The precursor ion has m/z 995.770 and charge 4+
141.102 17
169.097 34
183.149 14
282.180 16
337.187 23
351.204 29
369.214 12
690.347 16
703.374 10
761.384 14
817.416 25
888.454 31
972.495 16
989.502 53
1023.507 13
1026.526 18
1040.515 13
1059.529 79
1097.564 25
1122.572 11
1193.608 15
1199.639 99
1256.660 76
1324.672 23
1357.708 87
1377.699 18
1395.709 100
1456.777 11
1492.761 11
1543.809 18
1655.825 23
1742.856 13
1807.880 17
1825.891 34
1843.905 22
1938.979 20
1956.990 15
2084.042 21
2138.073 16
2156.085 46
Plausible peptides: {"[TMTpro]-TTAGSYSSPPAAPYSTLQAPALSVTGPITANSEQIAR": "99%"}
Mods: a TMTpro tag on the N-terminus; Calculated monoisotopic mass: 3979.0499 Da; Bond coverage: 19 of 36; Residues the ladder does not order: T1-S7, P9-A11, Q18-A19, P20-L22, P27-I28, S32-R37
Annotated peaks: int(PA-CO) = 141.102, int(PA) = 169.097, int(PAL) = 282.180, int(PPAA) = 337.187, int(PALS) = 369.214, int(PYSTLQ) = 690.347, y(6) = 703.374, y(7) = 817.416, y(8) = 888.454, b(7) = 972.495, y(9) = 989.502, b(8) = 1059.529, y(11) = 1199.639, y(12) = 1256.660, b(11) = 1324.672, y(13) = 1357.708, b(12)-H2O = 1377.699, b(12) = 1395.709, y(14) = 1456.777, b(13) = 1492.761, y(15) = 1543.809, b(14) = 1655.825, b(15) = 1742.856, b(16)-H2O = 1825.891, b(16) = 1843.905, b(17)-H2O = 1938.979, b(17) = 1956.990, b(19)-H2O = 2138.073, b(19) = 2156.085

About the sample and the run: Organism(s): Rattus norvegicus. Experimental condition: material: hippocampus; time: young adult (8 weeks old at start); tmt mix: ethanol gavage and water gavage rats; fraction: 6. Protease: trypsin. Analysis was carried out on Q Exactive HF.